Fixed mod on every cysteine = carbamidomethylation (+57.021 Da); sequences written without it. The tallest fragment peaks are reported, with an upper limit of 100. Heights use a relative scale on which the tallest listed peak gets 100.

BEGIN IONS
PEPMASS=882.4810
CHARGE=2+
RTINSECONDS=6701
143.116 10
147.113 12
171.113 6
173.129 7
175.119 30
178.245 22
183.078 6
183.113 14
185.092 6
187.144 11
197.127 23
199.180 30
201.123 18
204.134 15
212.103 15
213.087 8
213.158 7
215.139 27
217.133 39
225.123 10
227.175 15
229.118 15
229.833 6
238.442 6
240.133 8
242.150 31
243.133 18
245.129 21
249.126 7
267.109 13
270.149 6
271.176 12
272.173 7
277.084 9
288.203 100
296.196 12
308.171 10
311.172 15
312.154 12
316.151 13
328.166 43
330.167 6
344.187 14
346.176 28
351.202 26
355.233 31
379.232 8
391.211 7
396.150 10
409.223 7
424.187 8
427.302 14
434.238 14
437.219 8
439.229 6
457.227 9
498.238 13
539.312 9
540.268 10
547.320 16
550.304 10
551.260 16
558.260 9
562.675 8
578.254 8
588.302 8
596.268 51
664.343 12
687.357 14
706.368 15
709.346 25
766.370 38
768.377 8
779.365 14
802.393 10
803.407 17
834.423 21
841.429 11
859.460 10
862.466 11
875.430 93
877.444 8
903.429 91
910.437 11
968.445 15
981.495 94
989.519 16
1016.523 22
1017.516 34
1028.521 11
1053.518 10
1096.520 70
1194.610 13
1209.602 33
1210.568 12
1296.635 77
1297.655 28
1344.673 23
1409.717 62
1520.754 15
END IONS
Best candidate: LLQLSLDFQTTTDIR
Confidence in the match: firm
PTMs: none
Formula: C78H130N20O26
Theoretical neutral mass: 1762.9465 Da
Matched intensity: 31%
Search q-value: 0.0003
Neutral mass: 1762.947 Da
Identified fragments:
y1 175.119
a2 199.180
b2 227.175
y2-NH3 271.176
y2 288.203
internal SLD 316.151
b3 355.233
y6 706.368
y7 834.423
y8 981.495
y9 1096.520
y10 1209.602
y11 1296.635
y12 1409.717
y13-NH3 1520.754

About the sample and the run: Sample conditions: organism: Cuerna striata; material: spermatostyles (pooled from several males); extract: SDS-PAGE gel slice, in-gel tryptic digest; fraction: gel slice 3. Enzyme: trypsin. Instrument | Orbitrap Fusion Lumos.